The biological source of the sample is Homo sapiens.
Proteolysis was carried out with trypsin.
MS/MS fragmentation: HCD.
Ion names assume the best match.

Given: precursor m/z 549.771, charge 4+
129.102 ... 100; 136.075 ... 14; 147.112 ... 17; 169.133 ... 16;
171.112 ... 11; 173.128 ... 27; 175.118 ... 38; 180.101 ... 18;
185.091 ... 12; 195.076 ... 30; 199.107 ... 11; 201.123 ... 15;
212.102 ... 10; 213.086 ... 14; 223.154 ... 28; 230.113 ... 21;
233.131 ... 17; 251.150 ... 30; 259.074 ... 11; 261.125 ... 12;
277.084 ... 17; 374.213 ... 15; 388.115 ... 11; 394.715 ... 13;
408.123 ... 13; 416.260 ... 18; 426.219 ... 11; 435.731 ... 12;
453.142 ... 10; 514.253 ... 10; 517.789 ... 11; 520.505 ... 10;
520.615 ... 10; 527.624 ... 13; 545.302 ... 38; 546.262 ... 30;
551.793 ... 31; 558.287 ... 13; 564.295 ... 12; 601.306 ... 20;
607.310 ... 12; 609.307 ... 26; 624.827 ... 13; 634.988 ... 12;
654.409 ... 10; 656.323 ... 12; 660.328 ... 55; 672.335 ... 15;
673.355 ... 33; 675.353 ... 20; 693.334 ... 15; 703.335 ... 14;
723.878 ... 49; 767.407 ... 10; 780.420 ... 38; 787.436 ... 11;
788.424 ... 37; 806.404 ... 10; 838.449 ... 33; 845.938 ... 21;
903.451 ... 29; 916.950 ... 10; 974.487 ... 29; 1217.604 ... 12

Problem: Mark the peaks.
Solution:
* 175.118 = y1
* 212.102 = b2-18
* 213.086 = b2-17
* 230.113 = b2
* 259.074 = int. M[Oxidation]E-18
* 277.084 = int. M[Oxidation]E
* 394.715 = y6^2
* 408.123 = int. M[Oxidation]EM
* 416.260 = y3
* 520.615 = y13^3
* 545.302 = y4
* 551.793 = y9^2
* 564.295 = y14^3
* 607.310 = y15^3
* 609.307 = y10^2
* 656.323 = y16^3
* 660.328 = y5
* 673.355 = y11^2
* 723.878 = y12^2
* 780.420 = y13^2
* 788.424 = y6
* 845.938 = y14^2
* 903.451 = y7
* 974.487 = y8
* 1217.604 = y10

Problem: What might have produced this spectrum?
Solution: TQM[Oxidation]EMLTKDKADKDEQIR - 85%; TQMEM[Oxidation]LTKDKADKDEQIR - 10%

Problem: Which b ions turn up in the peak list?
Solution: b2.

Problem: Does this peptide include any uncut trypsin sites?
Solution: It contains 3, located after K8, K10 and K13.

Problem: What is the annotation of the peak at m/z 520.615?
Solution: mz=520.615; ion=y13^3; description=the last 13 residues (LTKDKADKDEQIR), charge 3+

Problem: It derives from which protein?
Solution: DNA repair protein RAD50 (RAD50, Q92878), residues 536 to 553.